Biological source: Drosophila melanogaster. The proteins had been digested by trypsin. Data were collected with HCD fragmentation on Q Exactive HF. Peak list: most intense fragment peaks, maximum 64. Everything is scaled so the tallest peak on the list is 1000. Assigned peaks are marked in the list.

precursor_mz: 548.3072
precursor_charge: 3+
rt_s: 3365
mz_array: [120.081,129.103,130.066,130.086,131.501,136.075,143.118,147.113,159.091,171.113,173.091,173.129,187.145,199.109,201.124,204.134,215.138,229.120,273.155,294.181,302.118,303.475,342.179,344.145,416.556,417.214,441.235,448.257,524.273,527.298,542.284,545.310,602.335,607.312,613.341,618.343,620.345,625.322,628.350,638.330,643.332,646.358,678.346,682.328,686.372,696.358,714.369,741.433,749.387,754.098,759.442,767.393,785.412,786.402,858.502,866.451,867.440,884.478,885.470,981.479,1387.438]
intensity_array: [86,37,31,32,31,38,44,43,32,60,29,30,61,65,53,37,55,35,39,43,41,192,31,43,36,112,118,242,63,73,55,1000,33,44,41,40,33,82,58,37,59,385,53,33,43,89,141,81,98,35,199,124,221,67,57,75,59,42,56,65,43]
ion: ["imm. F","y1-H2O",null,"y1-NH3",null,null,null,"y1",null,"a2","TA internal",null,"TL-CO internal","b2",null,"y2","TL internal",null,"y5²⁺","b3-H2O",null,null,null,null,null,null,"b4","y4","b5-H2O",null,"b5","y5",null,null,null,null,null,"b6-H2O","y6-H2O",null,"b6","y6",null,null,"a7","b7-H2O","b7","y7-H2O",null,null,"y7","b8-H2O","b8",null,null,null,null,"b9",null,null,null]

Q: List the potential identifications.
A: {"PTLETTAAVLTPPFGK": "99%"}

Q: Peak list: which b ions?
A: b2, b4, b5, b6, b7, b8 and b9.